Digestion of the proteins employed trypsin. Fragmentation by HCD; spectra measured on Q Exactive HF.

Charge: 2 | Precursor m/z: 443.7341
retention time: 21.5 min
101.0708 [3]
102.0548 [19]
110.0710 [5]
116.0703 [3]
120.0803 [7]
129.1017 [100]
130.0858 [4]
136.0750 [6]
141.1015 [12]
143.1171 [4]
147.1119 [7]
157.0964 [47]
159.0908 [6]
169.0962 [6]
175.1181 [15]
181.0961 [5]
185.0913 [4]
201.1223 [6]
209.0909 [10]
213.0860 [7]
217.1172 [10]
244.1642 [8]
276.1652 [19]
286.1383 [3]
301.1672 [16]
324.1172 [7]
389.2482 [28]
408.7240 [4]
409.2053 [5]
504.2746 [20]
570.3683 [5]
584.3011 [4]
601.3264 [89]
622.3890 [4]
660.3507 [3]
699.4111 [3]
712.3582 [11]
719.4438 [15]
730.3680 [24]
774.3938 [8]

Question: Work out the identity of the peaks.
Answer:
- 175.1181: y1
- 276.1652: y2
- 389.2482: y3
- 504.2746: y4
- 601.3264: y5
- 301.1672: y5++
- 730.3680: y6
- 157.0964: b2
- 286.1383: b3
- 584.3011: y5-NH3
- 129.1017: a2
- 185.0913: int. PD-CO
- 213.0860: int. PD
- 102.0548: E immonium

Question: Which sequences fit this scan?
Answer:
- GVEPDLTR [almost certain, 99%]

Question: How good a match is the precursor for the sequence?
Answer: Calc. m/z 443.7351, error -2.2 ppm.

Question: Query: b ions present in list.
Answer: b2 and b3.

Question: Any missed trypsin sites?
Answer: Missed sites: 0.

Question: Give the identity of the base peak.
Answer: m/z 129.1017: a2, the first 2 residues (GV), charge 1+, minus CO.